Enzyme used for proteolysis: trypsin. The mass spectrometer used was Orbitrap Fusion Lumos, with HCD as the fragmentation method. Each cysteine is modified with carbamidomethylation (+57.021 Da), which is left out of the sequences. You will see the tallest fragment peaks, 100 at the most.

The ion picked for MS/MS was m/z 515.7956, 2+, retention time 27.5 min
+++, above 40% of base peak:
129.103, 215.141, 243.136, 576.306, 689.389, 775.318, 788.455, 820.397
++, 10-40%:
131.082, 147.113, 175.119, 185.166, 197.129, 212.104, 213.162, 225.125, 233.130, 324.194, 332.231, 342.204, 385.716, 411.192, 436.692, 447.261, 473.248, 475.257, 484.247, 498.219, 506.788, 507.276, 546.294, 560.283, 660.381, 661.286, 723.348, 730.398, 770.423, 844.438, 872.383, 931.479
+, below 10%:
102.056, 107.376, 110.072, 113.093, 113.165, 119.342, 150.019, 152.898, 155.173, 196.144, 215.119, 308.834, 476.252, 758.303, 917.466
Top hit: ELVLEDGKK
Probability: 0.99
Other candidates: n/a
Formula: C45H79N11O16
Calculated monoisotopic mass: 1029.5706 Da
Matched intensity: 46%
Bond coverage: 6 of 8
Neutral mass: 1029.577 Da
Peak labels:
- y1 +K, 147.113
- y3 +GK, 332.231
- y4 +D, 447.261
- y5 +E, 576.306
- y6 +L, 689.389
- y7 +V, 788.455
- b2 +EL, 243.136
- b3 +V, 342.204
- y1-H2O, 129.103
- b2-H2O, 225.125
- b3-H2O, 324.194
- a1, 102.056
- a2, 215.141
- p-H2O(2+), 506.788
- p-NH3(2+), 507.276
- int. LV-CO, 185.166
- int. LV, 213.162